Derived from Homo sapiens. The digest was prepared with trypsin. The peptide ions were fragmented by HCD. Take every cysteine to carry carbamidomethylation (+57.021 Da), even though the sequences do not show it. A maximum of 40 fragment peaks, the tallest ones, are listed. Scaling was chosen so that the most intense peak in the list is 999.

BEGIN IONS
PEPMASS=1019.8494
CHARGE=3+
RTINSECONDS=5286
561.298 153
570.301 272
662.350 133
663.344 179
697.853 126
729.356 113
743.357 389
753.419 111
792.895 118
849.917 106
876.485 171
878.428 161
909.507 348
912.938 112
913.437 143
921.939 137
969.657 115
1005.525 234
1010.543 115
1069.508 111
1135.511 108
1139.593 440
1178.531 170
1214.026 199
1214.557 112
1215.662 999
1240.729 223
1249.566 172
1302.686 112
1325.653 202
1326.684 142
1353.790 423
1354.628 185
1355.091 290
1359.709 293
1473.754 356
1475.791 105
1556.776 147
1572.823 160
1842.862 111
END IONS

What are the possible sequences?
AHLRQFGVTEWCVNGSPIETLSEWIK
Match probability: 0.99

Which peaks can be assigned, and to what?
1215.662 (y10), 1139.593 (b10), 743.357 (b12++), 1473.754 (y13), 909.507 (b8), 1359.709 (y12), 570.301 (b10++), 1005.525 (y8), 1325.653 (b11), 663.344 (b11++), 876.485 (y7), 878.428 (b15++), 1572.823 (y14), 561.298 (b10-H2O++), 913.437 (b16-NH3++), 921.939 (b16++), 662.350 (y5), 792.895 (b13++), 1010.543 (b9), 912.938 (b16-H2O++), 1302.686 (y11), 1842.862 (b16), 753.419 (b6), 849.917 (b14++)